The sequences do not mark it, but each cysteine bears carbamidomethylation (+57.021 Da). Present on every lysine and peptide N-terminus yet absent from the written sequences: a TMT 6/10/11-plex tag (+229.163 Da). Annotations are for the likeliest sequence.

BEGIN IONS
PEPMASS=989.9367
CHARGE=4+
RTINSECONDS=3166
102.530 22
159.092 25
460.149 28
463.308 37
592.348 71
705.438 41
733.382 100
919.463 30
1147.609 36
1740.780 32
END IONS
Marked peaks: 463.308 is y2, 592.348 is y3, 705.438 is y4, 1147.609 is y8, 733.382 is b5, 919.463 is b6, 460.149 is int. PCSD, 159.092 is imm. W
Match: NFNAGWCTVGASSNPCSDTYCGSSPESEIESK - possible
Measured neutral mass: 3955.718 Da

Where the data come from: In terms of species, the sample is from Danio rerio. The sample: material: testis; time: 21 days exposure. Cleavage enzyme: trypsin. These spectra were measured on Q Exactive.